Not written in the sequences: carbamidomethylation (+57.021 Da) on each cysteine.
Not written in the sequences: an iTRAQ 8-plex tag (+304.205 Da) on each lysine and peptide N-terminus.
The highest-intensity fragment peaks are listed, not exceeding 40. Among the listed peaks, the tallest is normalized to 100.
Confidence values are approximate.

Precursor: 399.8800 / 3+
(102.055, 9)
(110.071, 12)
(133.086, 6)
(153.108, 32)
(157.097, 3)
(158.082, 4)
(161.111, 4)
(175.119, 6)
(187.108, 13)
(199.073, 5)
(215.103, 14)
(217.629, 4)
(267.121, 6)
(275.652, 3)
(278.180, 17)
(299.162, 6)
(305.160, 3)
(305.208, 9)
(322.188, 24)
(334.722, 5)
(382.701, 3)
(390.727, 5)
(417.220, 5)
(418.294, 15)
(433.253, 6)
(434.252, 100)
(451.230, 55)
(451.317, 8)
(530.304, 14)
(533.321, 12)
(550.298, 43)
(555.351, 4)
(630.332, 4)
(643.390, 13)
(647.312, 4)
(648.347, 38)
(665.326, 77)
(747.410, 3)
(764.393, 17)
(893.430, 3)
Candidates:
#1 EVDVEFR [90%]
Modified residues: only the fixed ones
Elemental formula: C46[13C]7H84N13[15N]O17
Theoretical neutral mass: 1196.6344 Da
Precursor mass error: -13.5 ppm
Neutral mass: 1196.618 Da
Fragment matches:
(102.055, 9) imm. E
(110.071, 12) ?
(133.086, 6) ?
(153.108, 32) ?
(157.097, 3) ?
(158.082, 4) ?
(161.111, 4) ?
(175.119, 6) y1
(187.108, 13) VD-CO internal
(199.073, 5) ?
(215.103, 14) VD internal
(217.629, 4) ?
(267.121, 6) ?
(275.652, 3) y4 2+
(278.180, 17) ?
(299.162, 6) ?
(305.160, 3) y2-NH3
(305.208, 9) ?
(322.188, 24) y2
(334.722, 5) ?
(382.701, 3) y6 2+
(390.727, 5) ?
(417.220, 5) ?
(418.294, 15) ?
(433.253, 6) ?
(434.252, 100) b1
(451.230, 55) y3
(451.317, 8) ?
(530.304, 14) ?
(533.321, 12) b2
(550.298, 43) y4
(555.351, 4) ?
(630.332, 4) b3-H2O
(643.390, 13) ?
(647.312, 4) y5-H2O
(648.347, 38) b3
(665.326, 77) y5
(747.410, 3) b4
(764.393, 17) y6
(893.430, 3) ?

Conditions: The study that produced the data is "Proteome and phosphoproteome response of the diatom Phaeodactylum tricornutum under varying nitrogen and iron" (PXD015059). The specimen is from Phaeodactylum tricornutum. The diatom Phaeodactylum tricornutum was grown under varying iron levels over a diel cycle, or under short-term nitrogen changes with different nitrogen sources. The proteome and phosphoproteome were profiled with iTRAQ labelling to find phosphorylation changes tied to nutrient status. Sample conditions: material: cells. The digesting enzyme was trypsin. Spectra from LTQ Orbitrap Velos.